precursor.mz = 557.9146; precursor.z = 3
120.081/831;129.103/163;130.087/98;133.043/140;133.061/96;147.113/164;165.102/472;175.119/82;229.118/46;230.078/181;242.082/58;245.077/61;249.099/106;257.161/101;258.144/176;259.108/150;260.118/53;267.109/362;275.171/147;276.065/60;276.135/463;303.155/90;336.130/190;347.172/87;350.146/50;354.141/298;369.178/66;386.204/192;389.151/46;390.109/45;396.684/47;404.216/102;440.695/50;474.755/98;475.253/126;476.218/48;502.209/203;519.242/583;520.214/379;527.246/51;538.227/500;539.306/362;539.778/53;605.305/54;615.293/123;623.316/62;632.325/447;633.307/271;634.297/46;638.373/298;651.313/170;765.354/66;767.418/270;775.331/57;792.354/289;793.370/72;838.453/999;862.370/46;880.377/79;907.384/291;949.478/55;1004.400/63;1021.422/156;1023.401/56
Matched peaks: 147.113 -> y1 | 275.171 -> y2 | 404.216 -> y3 | 519.242 -> y4 | 632.325 -> y5 | 792.354 -> y6 | 396.684 -> y6^2 | 907.384 -> y7 | 1021.422 -> y8 | 267.109 -> b2 | 354.141 -> b3 | 538.227 -> b5 | 651.313 -> b6 | 765.354 -> b7 | 880.377 -> b8 | 440.695 -> b8^2 | 129.103 -> y1-H2O | 130.087 -> y1-NH3 | 257.161 -> y2-H2O | 258.144 -> y2-NH3 | 386.204 -> y3-H2O | 615.293 -> y5-NH3 | 775.331 -> y6-NH3 | 1004.400 -> y8-NH3 | 249.099 -> b2-H2O | 336.130 -> b3-H2O | 520.214 -> b5-H2O | 862.370 -> b8-H2O | 623.316 -> a6 | 229.118 -> internal LD | 230.078 -> internal ND | 245.077 -> internal DE | 276.065 -> internal DC[Carbamidomethyl] | 389.151 -> internal DC[Carbamidomethyl]L | 390.109 -> internal NDC[Carbamidomethyl] | 527.246 -> internal PSIND | 133.043 -> immonium C(cam) | 793.370 -> y6 isotope
Ranked matches: {"EHSPSINDC[Carbamidomethyl]LDEQK": "high"}
Elemental formula: C67H106N20O28S
Share of listed intensity explained: 53%
Cleavages seen: 11 of 13
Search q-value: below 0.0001
Species: Photorhabdus laumondii
Stretches of unproven order: E1-H2, P4-S5
Probable co-eluting peptide: FQAEVGGHLR/2 at m/z 557.29, with 175.119 -> y1 | 276.135 -> b2 | 347.172 -> b3 | 476.218 -> b4 | 539.306 -> y5 | 638.373 -> y6 | 767.418 -> y7 | 838.453 -> y8

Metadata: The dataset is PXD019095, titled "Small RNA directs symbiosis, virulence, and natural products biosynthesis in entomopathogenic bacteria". Species: Photorhabdus laumondii. Peptides were produced with trypsin as the protease. Recorded on Q Exactive.